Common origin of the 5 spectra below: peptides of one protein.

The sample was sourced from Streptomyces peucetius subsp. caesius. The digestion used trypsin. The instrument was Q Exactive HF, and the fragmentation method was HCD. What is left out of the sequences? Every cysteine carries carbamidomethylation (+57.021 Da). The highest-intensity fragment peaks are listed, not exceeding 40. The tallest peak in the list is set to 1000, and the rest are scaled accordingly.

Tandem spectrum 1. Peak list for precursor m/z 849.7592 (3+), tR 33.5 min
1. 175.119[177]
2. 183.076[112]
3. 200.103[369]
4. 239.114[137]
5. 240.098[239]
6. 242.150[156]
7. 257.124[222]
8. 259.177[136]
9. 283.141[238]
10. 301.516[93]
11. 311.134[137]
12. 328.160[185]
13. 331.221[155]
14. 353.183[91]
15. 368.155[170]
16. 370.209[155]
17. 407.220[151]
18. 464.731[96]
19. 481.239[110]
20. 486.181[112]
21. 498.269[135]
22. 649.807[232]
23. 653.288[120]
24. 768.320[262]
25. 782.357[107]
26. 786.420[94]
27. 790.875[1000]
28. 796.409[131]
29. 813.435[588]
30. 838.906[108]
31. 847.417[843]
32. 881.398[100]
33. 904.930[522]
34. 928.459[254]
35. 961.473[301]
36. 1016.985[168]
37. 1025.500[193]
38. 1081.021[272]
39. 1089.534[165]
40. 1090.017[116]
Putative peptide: AVAQQQIDIPGQPASDDQPAGERR (very strong)
Peak labels: 175.119 -> y1, 200.103 -> AQ internal, 242.150 -> b3, 257.124 -> QQ internal, 283.141 -> PGQ internal, 328.160 -> AQQ internal, 331.221 -> y2, 353.183 -> b4-NH3, 370.209 -> b4, 407.220 -> y7^2+, 464.731 -> y8^2+, 481.239 -> b5-NH3, 486.181 -> PASDD internal, 498.269 -> b5, 649.807 -> y12^2+, 782.357 -> y15-NH3^2+, 790.875 -> y15^2+, 796.409 -> y7-NH3, 813.435 -> y7, 838.906 -> y16-NH3^2+, 847.417 -> y16^2+, 904.930 -> y17^2+, 928.459 -> y8, 961.473 -> y18^2+, 1016.985 -> y19-NH3^2+, 1025.500 -> y19^2+, 1081.021 -> y20-NH3^2+, 1089.534 -> y20^2+

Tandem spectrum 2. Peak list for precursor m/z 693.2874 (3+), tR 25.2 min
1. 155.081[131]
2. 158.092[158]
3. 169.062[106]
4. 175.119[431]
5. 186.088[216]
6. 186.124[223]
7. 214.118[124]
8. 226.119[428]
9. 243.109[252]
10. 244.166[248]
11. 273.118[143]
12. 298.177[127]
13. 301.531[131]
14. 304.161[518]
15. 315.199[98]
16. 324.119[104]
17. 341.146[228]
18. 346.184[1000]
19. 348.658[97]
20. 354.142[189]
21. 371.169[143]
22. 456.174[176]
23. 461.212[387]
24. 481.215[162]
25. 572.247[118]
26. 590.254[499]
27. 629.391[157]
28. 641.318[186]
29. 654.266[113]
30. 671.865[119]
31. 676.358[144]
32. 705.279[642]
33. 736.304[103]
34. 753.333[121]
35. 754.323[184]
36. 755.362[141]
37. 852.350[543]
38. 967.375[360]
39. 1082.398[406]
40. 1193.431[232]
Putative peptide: QGGQQNTGPQDDFDEDGGGR (very strong)
Peak labels: 155.081 -> GP internal, 158.092 -> a2, 169.062 -> b2-NH3, 175.119 -> y1, 186.088 -> b2, 226.119 -> PQ internal, 243.109 -> b3, 273.118 -> NTG internal, 341.146 -> PQD internal, 346.184 -> y4, 354.142 -> b4-NH3, 371.169 -> b4, 456.174 -> PQDD internal, 461.212 -> y5, 481.215 -> b5-H2O, 572.247 -> y6-H2O, 590.254 -> y6, 654.266 -> y12^2+, 705.279 -> y7, 753.333 -> b8-H2O, 852.350 -> y8, 967.375 -> y9, 1082.398 -> y10, 1193.431 -> y11-NH3

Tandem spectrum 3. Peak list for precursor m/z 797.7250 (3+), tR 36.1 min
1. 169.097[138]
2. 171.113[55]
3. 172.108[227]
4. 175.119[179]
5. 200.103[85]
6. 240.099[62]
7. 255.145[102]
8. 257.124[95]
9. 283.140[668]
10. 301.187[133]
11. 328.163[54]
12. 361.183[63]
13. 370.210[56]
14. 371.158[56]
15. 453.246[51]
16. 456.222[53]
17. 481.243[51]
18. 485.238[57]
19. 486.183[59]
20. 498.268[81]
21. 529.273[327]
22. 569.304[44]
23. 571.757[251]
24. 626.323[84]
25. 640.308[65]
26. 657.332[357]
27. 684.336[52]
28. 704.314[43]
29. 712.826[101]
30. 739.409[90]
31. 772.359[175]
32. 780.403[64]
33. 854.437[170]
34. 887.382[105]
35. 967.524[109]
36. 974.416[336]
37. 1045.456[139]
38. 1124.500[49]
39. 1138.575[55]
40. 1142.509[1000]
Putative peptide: AVAQQQIDIPGQPASDDQPAGER (very strong)
Peak labels: 169.097 -> PA internal, 171.113 -> b2, 172.108 -> AQ-CO internal, 175.119 -> y1, 200.103 -> AQ internal, 257.124 -> QQ internal, 283.140 -> PGQ internal, 328.163 -> AQQ internal, 361.183 -> y3, 370.210 -> b4, 371.158 -> PASD internal, 456.222 -> AQQQ internal, 481.243 -> b5-NH3, 485.238 -> QQID internal, 486.183 -> PASDD internal, 498.268 -> b5, 529.273 -> y5, 571.757 -> y11^2+, 626.323 -> b6, 640.308 -> y6-NH3, 657.332 -> y6, 704.314 -> y14-NH3^2+, 712.826 -> y14^2+, 739.409 -> b7, 772.359 -> y7, 854.437 -> b8, 887.382 -> y8, 967.524 -> b9, 974.416 -> y9, 1045.456 -> y10, 1124.500 -> y11-H2O, 1142.509 -> y11

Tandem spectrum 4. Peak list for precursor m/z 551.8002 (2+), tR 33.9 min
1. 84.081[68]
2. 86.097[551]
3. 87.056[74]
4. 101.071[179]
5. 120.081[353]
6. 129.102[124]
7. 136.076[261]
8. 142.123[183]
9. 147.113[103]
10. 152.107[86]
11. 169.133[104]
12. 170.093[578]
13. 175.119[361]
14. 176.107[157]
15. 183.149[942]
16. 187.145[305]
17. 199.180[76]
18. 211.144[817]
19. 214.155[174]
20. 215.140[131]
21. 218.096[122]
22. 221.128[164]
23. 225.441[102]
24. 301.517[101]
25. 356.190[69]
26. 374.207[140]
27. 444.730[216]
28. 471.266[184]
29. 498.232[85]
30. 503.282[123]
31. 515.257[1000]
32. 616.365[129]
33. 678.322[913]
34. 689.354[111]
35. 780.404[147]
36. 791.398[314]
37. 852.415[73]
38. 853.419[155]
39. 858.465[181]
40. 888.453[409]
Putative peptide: LTPLYPQDR (very strong)
Peak labels: 86.097 -> imm. L/I, 101.071 -> imm. Q, 136.076 -> imm. Y, 175.119 -> y1, 183.149 -> PL-CO internal, 187.145 -> a2, 211.144 -> PL internal, 215.140 -> b2, 374.207 -> PLY internal, 444.730 -> y7^2+, 498.232 -> y4-NH3, 515.257 -> y4, 678.322 -> y5, 791.398 -> y6, 888.453 -> y7

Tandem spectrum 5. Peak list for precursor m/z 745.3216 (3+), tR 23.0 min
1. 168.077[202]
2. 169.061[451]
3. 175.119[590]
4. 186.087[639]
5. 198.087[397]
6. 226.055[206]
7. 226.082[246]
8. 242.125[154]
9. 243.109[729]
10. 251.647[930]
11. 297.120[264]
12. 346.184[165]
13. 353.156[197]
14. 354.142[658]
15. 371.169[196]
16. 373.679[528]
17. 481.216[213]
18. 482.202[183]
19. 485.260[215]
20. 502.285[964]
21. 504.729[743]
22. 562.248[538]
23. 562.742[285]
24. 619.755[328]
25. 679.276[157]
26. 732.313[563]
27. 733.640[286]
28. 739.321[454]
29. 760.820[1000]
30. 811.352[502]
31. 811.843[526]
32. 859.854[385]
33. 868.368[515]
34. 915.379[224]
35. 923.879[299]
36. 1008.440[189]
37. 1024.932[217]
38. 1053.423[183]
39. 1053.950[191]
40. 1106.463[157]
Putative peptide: QGGQQNTGPQDDFDEDGGGRR (very strong)
Peak labels: 168.077 -> b2-H2O, 169.061 -> b2-NH3, 175.119 -> y1, 186.087 -> b2, 226.082 -> b3-NH3, 243.109 -> b3, 251.647 -> y5^2+, 353.156 -> b4-H2O, 354.142 -> b4-NH3, 371.169 -> b4, 373.679 -> y7^2+, 481.216 -> b5-H2O, 482.202 -> b5-NH3, 485.260 -> y5-NH3, 502.285 -> y5, 504.729 -> y9^2+, 562.248 -> y10^2+, 619.755 -> y11^2+, 732.313 -> y13^2+, 739.321 -> prec-H2O^3+, 760.820 -> y14^2+, 811.352 -> y15^2+, 859.854 -> y16-NH3^2+, 868.368 -> y16^2+, 923.879 -> y17-NH3^2+, 1008.440 -> y9, 1024.932 -> y19^2+, 1106.463 -> y10-NH3

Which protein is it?
Transcription termination factor Rho (rho, A0ABY6IBZ3).

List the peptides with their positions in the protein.
AVAQQQIDIPGQPASDDQPAGER (133-155), AVAQQQIDIPGQPASDDQPAGERR (133-156), QGGQQNTGPQDDFDEDGGGR (258-277), QGGQQNTGPQDDFDEDGGGRR (258-278), LTPLYPQDR (397-405).

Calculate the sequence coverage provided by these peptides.
54 of 686 residues covered (8%).